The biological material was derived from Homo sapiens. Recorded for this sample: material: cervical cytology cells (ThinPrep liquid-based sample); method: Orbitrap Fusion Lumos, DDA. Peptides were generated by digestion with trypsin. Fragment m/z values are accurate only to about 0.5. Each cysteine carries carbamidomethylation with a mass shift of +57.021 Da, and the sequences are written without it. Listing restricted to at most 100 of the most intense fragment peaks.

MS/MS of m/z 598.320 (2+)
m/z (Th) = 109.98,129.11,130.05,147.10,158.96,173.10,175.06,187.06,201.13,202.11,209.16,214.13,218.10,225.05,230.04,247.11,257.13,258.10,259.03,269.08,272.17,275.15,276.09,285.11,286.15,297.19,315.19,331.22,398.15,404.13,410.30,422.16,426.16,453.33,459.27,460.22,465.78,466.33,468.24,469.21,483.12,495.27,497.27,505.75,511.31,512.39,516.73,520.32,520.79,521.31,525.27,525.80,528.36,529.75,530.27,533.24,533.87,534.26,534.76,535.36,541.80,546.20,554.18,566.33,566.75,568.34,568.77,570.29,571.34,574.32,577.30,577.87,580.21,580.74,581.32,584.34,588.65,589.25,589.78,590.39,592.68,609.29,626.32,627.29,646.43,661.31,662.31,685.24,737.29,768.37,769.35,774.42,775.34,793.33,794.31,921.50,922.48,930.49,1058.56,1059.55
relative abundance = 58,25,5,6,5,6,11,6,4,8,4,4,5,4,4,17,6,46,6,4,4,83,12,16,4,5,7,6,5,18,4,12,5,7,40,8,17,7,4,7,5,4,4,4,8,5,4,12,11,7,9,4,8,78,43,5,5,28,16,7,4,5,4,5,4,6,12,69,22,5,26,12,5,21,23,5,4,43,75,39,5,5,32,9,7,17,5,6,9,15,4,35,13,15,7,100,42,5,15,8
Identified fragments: y1-H2O+ 129.11, y1+ 147.10, a2+ 247.11, b2-H2O+ 257.13, b2+ 275.15, y2-H2O+ 285.11, b3-H2O+ 404.13, b3+ 422.16, y4+ 459.27, y4+ isotope 460.22, y9-H2O++ 520.79, b9++ 525.27, y9++ 529.75, y5+ 574.32, parent-H2O++ 589.78, y6+ 661.31, y6+ isotope 662.31, b6+ 737.29, y7+ 774.42, y7+ isotope 775.34, y8+ 921.50, y8+ isotope 922.48, y9+ 1058.56, y9+ isotope 1059.55
First choice: HHFISDGVRK
Certainty: secure, 99%
Modified residues: none; Elemental formula: C53H82N18O14; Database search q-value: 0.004; Protein: Complement C3 (C3, P01024); Location: 918-927; Taxon: Homo sapiens; Measured neutral mass: 1194.625 Da